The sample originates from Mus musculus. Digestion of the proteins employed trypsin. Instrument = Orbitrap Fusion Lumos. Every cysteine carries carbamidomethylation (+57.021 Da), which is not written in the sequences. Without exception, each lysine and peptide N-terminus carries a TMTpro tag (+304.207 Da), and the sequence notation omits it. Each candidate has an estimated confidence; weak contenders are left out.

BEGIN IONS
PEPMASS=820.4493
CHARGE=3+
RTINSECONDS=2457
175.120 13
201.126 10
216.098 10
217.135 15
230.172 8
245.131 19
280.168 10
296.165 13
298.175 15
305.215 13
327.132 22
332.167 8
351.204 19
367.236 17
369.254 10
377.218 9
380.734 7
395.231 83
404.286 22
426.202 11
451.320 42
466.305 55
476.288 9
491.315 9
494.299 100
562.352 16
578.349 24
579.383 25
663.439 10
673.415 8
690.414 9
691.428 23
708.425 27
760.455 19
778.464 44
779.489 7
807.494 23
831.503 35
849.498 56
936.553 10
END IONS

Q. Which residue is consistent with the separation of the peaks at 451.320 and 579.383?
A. The gap amounts to 128.063; the matching residue is glutamine (Q) at residue mass 128.059.

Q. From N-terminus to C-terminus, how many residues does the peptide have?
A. 17 amino acid residues.

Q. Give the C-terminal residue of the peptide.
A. It is lysine (K).

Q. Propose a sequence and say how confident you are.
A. VSSLSAPFSQNTEVEQK
Est. probability: 0.99
Other possibilities: none

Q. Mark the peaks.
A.
201.13 internal SL
216.10 internal SQ
217.14 internal PF-CO
245.13 internal PF
305.22 tag ion
404.29 b1
451.32 y1
491.32 b2
562.35 y2-NH3
578.35 b3
579.38 y2
663.44 a4
673.42 b4-H2O
690.41 y3-H2O
691.43 b4
708.43 y3
760.46 b5-H2O
778.46 b5
807.49 y4
831.50 b6-H2O
849.50 b6

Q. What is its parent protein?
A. Bridge-like lipid transfer protein family member 2 (Bltp2, Q5SYL3), residues 102 to 118.

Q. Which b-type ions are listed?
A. b1, b2, b3, b4, b5 and b6.